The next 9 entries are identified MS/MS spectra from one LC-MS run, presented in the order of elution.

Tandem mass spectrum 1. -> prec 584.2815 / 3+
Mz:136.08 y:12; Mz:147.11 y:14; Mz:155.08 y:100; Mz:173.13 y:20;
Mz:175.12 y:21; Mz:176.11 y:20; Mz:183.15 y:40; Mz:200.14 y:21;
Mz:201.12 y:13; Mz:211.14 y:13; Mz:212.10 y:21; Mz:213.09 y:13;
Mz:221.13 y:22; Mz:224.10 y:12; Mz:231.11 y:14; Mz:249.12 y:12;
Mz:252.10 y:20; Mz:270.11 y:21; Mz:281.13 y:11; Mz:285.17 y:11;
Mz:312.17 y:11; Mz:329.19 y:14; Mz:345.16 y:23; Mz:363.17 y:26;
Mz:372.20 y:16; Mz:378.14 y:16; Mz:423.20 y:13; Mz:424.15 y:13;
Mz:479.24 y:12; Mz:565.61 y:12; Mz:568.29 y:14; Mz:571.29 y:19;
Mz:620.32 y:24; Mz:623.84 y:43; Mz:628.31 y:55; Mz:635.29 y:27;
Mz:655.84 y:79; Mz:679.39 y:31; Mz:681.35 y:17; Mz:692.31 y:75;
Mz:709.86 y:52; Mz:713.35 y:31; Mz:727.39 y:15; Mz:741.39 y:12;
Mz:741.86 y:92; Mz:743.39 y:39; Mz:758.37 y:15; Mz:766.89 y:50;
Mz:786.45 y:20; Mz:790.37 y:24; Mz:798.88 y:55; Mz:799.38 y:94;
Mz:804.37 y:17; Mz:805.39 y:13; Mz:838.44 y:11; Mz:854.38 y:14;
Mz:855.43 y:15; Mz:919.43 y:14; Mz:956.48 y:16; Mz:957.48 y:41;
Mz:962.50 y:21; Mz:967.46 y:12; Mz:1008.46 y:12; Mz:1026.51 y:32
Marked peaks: 175.12 [y1] | 329.19 [y3] | 743.39 [y7] | 372.20 [y7++] | 1026.51 [y10] | 620.32 [y12++] | 655.84 [y13++] | 713.35 [y14++] | 741.86 [y15++] | 798.88 [y16++] | 155.08 [b2] | 363.17 [b8++] | 1008.46 [b11] | 312.17 [y3-NH3] | 679.39 [y7-CH4SO] | 962.50 [y10-CH4SO] | 623.84 [y13-CH4SO++] | 681.35 [y14-CH4SO++] | 709.86 [y15-CH4SO++] | 766.89 [y16-CH4SO++] | 790.37 [y16-NH3++] | 252.10 [b3-NH3] | 424.15 [b5-NH3] | 804.37 [b9-H2O] | 285.17 [AGR internal] | 799.38 [y16++ 13C]
Best hit: GPNGDAGRPGEPGLM[+15.9949]GPR
Confidence: probable, 90%
Formula: C71H115N25O25S; Precursor mass error: +0.6 ppm; Intensity explained: 56%; Order taken from the database: G1-P2, G7-R8, P9-E11, P12-M15, G16-P17

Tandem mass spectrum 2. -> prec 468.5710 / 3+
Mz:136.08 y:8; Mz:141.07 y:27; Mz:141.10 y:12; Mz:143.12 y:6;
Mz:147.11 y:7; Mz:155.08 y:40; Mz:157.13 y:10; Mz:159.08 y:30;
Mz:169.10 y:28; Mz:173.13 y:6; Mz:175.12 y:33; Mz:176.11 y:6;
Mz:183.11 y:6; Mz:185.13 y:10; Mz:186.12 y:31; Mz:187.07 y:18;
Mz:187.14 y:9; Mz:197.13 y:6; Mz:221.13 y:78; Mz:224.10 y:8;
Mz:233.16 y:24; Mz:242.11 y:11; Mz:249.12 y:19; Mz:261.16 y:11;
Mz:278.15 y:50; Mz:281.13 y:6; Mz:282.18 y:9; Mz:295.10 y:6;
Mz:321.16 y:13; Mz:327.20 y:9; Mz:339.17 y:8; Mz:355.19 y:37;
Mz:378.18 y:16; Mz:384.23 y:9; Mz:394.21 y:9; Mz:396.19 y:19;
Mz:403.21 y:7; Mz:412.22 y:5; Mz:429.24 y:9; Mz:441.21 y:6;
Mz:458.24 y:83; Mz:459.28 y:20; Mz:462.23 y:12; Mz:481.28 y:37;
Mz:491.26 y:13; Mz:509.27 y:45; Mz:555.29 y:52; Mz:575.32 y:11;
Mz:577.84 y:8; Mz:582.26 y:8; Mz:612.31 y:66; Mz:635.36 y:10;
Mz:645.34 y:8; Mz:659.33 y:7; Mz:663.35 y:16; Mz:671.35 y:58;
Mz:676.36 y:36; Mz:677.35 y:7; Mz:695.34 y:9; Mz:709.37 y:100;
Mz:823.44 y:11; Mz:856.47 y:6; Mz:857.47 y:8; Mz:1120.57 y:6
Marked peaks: 175.12 [y1] | 458.24 [y4] | 555.29 [y5] | 278.15 [y5++] | 612.31 [y6] | 709.37 [y7] | 355.19 [y7++] | 1120.57 [y12] | 187.07 [b2] | 582.26 [b7] | 695.34 [b8] | 441.21 [y4-NH3] | 403.21 [y8-NH3++] | 159.08 [a2] | 224.10 [GPS-H2O internal] | 242.11 [GPS internal] | 339.17 [PGPS internal] | 396.19 [PGPSG internal] | 509.27 [PGPSGL internal]
Best hit: GEPGPSGLPGPPGER
Confidence: secure, 99%
Formula: C60H94N18O21; Precursor mass error: +5.0 ppm; Intensity explained: 46%; Order taken from the database: G1-E2, G4-G7, P12-E14

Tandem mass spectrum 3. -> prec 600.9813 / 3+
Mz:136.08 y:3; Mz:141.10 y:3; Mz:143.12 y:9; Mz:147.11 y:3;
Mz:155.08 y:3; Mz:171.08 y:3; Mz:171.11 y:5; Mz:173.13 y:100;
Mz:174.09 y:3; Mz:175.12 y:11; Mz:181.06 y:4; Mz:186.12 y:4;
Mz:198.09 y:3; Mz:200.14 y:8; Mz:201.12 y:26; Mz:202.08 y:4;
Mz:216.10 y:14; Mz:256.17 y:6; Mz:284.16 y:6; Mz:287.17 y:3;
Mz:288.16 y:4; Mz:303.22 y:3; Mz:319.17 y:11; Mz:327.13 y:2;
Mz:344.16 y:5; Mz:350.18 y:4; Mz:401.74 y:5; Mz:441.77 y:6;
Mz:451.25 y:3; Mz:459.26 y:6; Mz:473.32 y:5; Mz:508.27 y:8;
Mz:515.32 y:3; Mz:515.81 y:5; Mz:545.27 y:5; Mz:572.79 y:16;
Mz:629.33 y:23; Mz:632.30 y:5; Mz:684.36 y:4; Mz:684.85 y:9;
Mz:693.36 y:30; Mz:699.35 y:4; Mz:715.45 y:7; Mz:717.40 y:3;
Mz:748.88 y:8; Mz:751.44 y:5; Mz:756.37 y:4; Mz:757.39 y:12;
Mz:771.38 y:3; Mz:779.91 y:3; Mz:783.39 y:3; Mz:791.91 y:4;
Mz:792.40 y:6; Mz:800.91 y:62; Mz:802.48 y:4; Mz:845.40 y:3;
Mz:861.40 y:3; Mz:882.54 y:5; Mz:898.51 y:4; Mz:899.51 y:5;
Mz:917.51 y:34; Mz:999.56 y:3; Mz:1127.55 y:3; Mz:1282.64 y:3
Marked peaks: 175.12 [y1] | 319.17 [y3] | 545.27 [y5] | 632.30 [y6] | 451.25 [y8++] | 508.27 [y9++] | 572.79 [y10++] | 629.33 [y11++] | 693.36 [y12++] | 757.39 [y13++] | 800.91 [y14++] | 201.12 [b2] | 288.16 [b3] | 216.10 [y4-NH3++] | 771.38 [y7-NH3] | 1127.55 [y10-NH3] | 684.36 [y12-H2O++] | 684.85 [y12-NH3++] | 748.88 [y13-NH3++] | 791.91 [y14-H2O++] | 792.40 [y14-NH3++] | 173.13 [a2] | 344.16 [SQQ internal]
Best hit: SLSQQIENIRSPEGSR
Confidence: secure, 99%
Formula: C73H125N25O28; Precursor mass error: +5.3 ppm; Intensity explained: 65%; Order taken from the database: S1-L2, I9-R10, P12-E13, G14-S15

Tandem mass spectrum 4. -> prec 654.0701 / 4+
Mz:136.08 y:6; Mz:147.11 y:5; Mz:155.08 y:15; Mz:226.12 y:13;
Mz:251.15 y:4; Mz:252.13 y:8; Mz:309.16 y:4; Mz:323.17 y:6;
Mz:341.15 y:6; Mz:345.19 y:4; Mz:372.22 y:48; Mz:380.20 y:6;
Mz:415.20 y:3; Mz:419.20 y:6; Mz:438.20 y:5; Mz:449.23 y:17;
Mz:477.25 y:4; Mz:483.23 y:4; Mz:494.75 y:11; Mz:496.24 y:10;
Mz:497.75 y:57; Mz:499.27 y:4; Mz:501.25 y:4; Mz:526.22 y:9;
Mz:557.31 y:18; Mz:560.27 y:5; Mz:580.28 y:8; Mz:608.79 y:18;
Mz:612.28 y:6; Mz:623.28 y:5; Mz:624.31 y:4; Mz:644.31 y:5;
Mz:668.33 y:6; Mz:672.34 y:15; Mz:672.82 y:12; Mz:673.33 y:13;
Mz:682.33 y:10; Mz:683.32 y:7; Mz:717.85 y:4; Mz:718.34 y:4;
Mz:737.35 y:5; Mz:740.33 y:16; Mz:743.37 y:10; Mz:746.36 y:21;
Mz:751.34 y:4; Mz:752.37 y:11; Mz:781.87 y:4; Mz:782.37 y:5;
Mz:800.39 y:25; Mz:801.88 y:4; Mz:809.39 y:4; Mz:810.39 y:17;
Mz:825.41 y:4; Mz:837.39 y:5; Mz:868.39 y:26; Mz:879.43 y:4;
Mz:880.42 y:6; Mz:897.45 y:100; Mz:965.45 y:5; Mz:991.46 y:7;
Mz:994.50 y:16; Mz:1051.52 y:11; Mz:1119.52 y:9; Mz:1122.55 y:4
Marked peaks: 147.11 [y1] | 372.22 [y4] | 557.31 [y6] | 672.34 [y7] | 743.37 [y8] | 800.39 [y9] | 897.45 [y10] | 449.23 [y10++] | 994.50 [y11] | 497.75 [y11++] | 1051.52 [y12] | 1122.55 [y13] | 226.12 [b3] | 740.33 [b8] | 868.39 [b10] | 965.45 [b11] | 1119.52 [b13] | 560.27 [b13++] | 608.79 [b14++] | 644.31 [b15++] | 672.82 [b16++] | 746.36 [b17++] | 781.87 [b18++] | 810.39 [b19++] | 782.37 [y9-H2O] | 879.43 [y10-H2O] | 880.42 [y10-NH3] | 737.35 [b17-H2O++] | 801.88 [b19-NH3++] | 155.08 [PG internal] | 252.13 [GPP internal] | 309.16 [GPPG internal] | 323.17 [AGPP internal] | 341.15 [APGD internal] | 380.20 [PGPAG internal] | 438.20 [PPGAD internal] | 477.25 [PPGPAG internal] | 483.23 [PGDRG internal] | 501.25 [PAGFAG internal] | 612.28 [PGDRGE internal] | 673.33 [b16++ 13C]
Best hit: GAPGDRGEAGPPGPAGFAGPPGADGQPGAK
Confidence: secure, 98%
Formula: C112H169N35O38; Precursor mass error: +5.5 ppm; Intensity explained: 81%; Order taken from the database: G1-P3, G4-E8, A9-G10, P12-G13, G25-Q26, P27-A29

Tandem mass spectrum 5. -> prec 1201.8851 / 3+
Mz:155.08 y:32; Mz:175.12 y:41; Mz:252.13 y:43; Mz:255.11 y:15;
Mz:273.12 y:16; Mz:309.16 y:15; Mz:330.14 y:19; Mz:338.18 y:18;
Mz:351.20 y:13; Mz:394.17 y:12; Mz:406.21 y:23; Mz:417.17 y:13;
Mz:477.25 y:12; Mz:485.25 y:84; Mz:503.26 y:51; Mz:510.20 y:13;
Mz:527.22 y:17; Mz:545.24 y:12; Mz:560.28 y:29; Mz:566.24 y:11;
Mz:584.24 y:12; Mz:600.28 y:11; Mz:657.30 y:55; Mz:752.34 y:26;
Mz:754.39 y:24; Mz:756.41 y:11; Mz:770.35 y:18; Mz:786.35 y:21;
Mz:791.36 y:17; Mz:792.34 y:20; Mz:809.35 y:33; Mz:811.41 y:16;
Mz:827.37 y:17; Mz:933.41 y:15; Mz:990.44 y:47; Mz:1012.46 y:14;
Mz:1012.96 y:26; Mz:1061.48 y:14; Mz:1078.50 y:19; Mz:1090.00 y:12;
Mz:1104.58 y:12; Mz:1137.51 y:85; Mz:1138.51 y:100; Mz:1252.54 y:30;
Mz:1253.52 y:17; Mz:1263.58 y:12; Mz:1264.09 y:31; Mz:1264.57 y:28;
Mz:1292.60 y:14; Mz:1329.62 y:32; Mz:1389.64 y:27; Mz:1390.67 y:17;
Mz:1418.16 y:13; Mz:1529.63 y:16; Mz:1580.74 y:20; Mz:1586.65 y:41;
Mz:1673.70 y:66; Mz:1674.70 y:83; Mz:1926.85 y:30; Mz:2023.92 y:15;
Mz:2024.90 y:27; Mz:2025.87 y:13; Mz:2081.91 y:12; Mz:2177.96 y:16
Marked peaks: 175.12 [y1] | 338.18 [y2] | 485.25 [y3] | 600.28 [y4] | 657.30 [y5] | 786.35 [y6] | 933.41 [y7] | 990.44 [y8] | 1137.51 [y9] | 1252.54 [y10] | 1529.63 [y13] | 1586.65 [y14] | 1673.70 [y15] | 1926.85 [y18] | 1012.46 [y19++] | 2177.96 [y21] | 1263.58 [y25++] | 273.12 [b3] | 330.14 [b4] | 417.17 [b5] | 545.24 [b6] | 770.35 [b9] | 827.37 [b10] | 1078.50 [b13] | 1329.62 [b16] | 1580.74 [b19] | 255.11 [b3-H2O] | 527.22 [b6-H2O] | 584.24 [b7-H2O] | 752.34 [b9-H2O] | 809.35 [b10-H2O] | 1061.48 [b13-NH3] | 155.08 [GP internal] | 252.13 [GPP internal] | 309.16 [GPPG internal] | 351.20 [PPGV internal] | 406.21 [PGPPG internal] | 477.25 [PAGPPG internal] | 503.26 [PPGPPG internal] | 1012.96 [y19++ 13C] | 1138.51 [y9 13C] | 1264.09 [y25++ 13C] | 1674.70 [y15 13C]
Best hit: GSQGSQGPAGPPGPPGPPGPPGVSGGGYDFGFEGDFYR
Confidence: secure, 99%
Formula: C162H223N43O52; Precursor mass error: +5.8 ppm; Intensity explained: 79%; Order taken from the database: G1-Q3, G7-A9, P11-G13, P14-G16, P18-G19, P21-V23, G26-Y28

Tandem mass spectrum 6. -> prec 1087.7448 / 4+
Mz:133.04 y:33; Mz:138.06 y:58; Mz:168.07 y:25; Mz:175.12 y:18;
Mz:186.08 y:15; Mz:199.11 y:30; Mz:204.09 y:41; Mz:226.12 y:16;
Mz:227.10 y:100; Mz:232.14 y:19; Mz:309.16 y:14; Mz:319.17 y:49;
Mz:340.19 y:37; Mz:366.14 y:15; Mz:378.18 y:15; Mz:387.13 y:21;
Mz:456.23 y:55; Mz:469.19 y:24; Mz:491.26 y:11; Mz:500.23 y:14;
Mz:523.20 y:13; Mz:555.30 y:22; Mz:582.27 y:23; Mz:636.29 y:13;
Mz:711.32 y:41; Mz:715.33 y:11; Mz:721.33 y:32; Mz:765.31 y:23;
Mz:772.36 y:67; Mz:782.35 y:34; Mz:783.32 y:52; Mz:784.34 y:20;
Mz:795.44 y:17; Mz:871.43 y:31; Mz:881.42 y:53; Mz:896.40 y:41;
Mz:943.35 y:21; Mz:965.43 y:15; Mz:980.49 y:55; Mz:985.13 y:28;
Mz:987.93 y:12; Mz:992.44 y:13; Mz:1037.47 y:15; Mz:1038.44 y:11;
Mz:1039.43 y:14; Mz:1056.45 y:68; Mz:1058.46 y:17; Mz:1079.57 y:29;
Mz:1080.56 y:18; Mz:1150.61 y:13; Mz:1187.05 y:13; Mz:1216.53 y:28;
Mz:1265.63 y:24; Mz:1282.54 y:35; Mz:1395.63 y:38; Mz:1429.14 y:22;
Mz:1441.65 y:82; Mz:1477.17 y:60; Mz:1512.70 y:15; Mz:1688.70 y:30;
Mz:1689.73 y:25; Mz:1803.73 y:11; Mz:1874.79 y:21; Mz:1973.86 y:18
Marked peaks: 175.12 [y1] | 232.14 [y2] | 319.17 [y3] | 456.23 [y4] | 555.30 [y5] | 715.33 [y6] | 772.36 [y7] | 871.43 [y8] | 1216.53 [y11] | 1441.65 [y13] | 721.33 [y13++] | 1688.70 [y15] | 1803.73 [y16] | 1874.79 [y17] | 1973.86 [y18] | 1477.17 [y27++] | 985.13 [y27+++] | 636.29 [b5] | 783.32 [b6] | 896.40 [b7] | 1056.45 [b8] | 1282.54 [b10] | 1395.63 [b11] | 765.31 [b6-H2O] | 992.44 [b8-CH4SO] | 199.11 [PE-CO internal] | 226.12 [PQ internal] | 227.10 [PE internal] | 309.16 [PPN internal] | 340.19 [PEL internal] | 387.13 [C[+57.0215]PE internal] | 469.19 [PPNC[+57.0215] internal] | 523.20 [SC[+57.0215]QF internal] | 582.27 [PPNC[+57.0215]I internal] | 711.32 [PPNC[+57.0215]IE internal] | 133.04 [immonium C(cam)]
Best hit: ISC[+57.0215]QFM[+15.9949]LC[+57.0215]PELPPNC[+57.0215]IEAVVVADSC[+57.0215]PQC[+57.0215]GQVGC[+57.0215]VHSGR
Confidence: secure, 99%
Formula: C179H287N53O59S7; Precursor mass error: +8.5 ppm; Intensity explained: 66%; Order taken from the database: I1-F5, P9-E10, P12-V20, S24-C25, P26-Q27, C28-Q30

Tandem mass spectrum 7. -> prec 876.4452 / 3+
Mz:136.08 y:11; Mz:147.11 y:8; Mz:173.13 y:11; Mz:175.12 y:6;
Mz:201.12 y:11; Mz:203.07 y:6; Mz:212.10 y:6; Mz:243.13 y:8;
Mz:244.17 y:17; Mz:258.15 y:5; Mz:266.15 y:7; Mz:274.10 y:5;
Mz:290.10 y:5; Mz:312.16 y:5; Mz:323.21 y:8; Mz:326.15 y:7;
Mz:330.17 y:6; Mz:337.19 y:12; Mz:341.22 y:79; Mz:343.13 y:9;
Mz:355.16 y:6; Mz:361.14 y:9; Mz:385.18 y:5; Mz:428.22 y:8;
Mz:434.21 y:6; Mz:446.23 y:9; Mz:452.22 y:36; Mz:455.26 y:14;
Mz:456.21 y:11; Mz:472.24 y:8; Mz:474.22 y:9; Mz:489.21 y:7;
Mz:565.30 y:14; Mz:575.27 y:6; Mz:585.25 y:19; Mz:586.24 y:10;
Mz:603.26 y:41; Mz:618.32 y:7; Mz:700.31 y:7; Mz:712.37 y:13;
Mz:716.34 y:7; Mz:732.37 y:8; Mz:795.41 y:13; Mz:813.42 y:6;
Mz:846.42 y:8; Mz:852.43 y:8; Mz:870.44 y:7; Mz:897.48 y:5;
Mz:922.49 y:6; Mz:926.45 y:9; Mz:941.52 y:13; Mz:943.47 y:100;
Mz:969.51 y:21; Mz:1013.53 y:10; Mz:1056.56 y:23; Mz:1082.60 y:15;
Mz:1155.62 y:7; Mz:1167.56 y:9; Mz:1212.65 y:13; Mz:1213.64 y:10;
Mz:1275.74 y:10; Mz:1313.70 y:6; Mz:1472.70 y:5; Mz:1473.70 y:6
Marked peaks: 147.11 [y1] | 244.17 [y2] | 341.22 [y3] | 455.26 [y4] | 618.32 [y5] | 732.37 [y6] | 846.42 [y7] | 943.47 [y8] | 472.24 [y8++] | 1056.56 [y9] | 1155.62 [y10] | 1212.65 [y11] | 1313.70 [y12] | 274.10 [b3] | 361.14 [b4] | 474.22 [b5] | 603.26 [b6] | 700.31 [b7] | 1167.56 [b12] | 1472.70 [b15] | 323.21 [y3-H2O] | 926.45 [y8-NH3] | 343.13 [b4-H2O] | 456.21 [b5-H2O] | 585.25 [b6-H2O] | 446.23 [a5] | 575.27 [a6] | 870.44 [precursor-H2O+++] | 173.13 [SL-CO internal] | 201.12 [SL internal] | 203.07 [SD internal] | 212.10 [PN internal] | 243.13 [LE internal] | 258.15 [TGV internal] | 266.15 [PPA internal] | 290.10 [SDS internal] | 312.16 [SLE-H2O internal] | 326.15 [PNN internal] | 330.17 [SLE internal] | 337.19 [PPAA internal] | 355.16 [PAAD internal] | 452.22 [PPAAD internal] | 489.21 [PNNY internal] | 565.30 [PPAADL internal] | 136.08 [immonium Y] | 1473.70 [b15 13C]
Best hit: ASDSLEPPAADLFTGVLPNNYNPPK
Confidence: secure, 99%
Formula: C118H179N29O39; Precursor mass error: +8.5 ppm; Intensity explained: 79%; Order taken from the database: A1-D3, P8-L12

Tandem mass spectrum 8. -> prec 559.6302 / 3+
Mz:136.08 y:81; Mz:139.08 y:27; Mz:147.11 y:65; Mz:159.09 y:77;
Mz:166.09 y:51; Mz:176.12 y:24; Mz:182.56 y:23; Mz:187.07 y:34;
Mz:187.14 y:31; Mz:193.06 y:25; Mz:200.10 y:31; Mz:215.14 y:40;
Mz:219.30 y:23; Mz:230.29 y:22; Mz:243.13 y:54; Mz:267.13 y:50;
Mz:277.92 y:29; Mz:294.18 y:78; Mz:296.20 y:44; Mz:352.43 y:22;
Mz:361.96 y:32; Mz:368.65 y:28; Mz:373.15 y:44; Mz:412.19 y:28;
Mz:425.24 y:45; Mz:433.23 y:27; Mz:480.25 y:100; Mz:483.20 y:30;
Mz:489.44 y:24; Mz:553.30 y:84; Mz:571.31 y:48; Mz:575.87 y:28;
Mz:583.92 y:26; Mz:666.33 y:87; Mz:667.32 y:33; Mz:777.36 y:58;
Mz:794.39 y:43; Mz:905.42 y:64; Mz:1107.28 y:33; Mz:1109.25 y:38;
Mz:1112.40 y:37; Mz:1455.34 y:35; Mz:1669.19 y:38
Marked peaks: 147.11 [y1] | 294.18 [y2] | 480.25 [y4] | 666.33 [y5] | 794.39 [y6] | 571.31 [b5] | 777.36 [y6-NH3] | 905.42 [y7-NH3] | 425.24 [b4-NH3] | 553.30 [b5-H2O] | 187.07 [GE internal] | 200.10 [AQ internal] | 215.14 [LE-CO internal] | 243.13 [LE internal] | 373.15 [WGE internal] | 159.09 [immonium W]
Best hit: QSILELAQQWGEFK
Confidence: probable, 90%
Formula: C77H117N19O23; Precursor mass error: +7.0 ppm; Intensity explained: 52%; Order taken from the database: Q1-E5, L6-Q8, G11-E12

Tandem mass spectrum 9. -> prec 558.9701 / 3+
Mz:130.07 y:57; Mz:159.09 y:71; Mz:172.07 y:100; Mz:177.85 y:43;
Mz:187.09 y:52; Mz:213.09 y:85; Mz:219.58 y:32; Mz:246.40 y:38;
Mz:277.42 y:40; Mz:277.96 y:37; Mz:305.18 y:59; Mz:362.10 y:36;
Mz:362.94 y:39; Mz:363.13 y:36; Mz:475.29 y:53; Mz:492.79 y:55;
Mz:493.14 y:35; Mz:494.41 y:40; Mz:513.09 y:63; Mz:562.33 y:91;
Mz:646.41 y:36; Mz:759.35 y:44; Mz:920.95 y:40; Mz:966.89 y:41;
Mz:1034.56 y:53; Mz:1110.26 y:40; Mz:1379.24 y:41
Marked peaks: 305.18 [y3] | 475.29 [y5] | 562.33 [y6] | 1034.56 [y10] | 172.07 [b2] | 159.09 [immonium W]
Best hit: GNVLAWPDFLSGITGK
Confidence: probable, 90%
Formula: C78H119N19O22; Precursor mass error: +6.4 ppm; Intensity explained: 32%; Order taken from the database: G1-N2, V3-W6, P7-L10, G12-I13, T14-K16

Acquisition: Organism(s): Mus musculus. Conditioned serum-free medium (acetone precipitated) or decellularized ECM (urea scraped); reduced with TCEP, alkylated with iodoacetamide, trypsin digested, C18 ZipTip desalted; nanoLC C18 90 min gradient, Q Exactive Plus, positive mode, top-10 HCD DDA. Enzymatic digestion was performed using trypsin. MS2 fragmentation method: HCD.